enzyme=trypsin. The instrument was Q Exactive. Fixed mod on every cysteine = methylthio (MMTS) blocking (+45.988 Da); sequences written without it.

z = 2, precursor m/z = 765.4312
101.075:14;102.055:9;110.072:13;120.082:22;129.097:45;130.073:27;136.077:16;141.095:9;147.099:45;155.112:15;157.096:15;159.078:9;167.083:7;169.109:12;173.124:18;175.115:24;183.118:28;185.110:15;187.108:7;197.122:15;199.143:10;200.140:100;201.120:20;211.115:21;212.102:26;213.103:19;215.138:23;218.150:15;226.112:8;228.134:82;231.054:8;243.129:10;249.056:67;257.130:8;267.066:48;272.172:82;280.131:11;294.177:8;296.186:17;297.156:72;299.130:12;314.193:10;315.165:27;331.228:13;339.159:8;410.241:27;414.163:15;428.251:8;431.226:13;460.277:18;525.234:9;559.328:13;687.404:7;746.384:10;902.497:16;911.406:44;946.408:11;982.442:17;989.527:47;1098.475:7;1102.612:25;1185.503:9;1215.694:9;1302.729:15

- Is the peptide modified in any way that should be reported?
  No modification to report.

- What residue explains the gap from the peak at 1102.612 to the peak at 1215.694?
  Observed 113.082, residue mass 113.084, matched to leucine or isoleucine (L/I).

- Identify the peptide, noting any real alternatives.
  NLSLLSSQQVELAK, confident

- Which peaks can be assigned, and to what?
  218.150 y2 | 460.277 y4 | 687.404 y6 | 902.497 y8 | 989.527 y9 | 1102.612 y10 | 1215.694 y11 | 1302.729 y12 | 228.134 b2 | 315.165 b3 | 428.251 b4 | 297.156 b3-H2O | 410.241 b4-H2O | 200.140 a2 | 102.055 immonium E

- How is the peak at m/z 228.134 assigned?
  The peak at m/z 228.134 is the ion b2, which here means the first 2 residues (NL), charge 1+.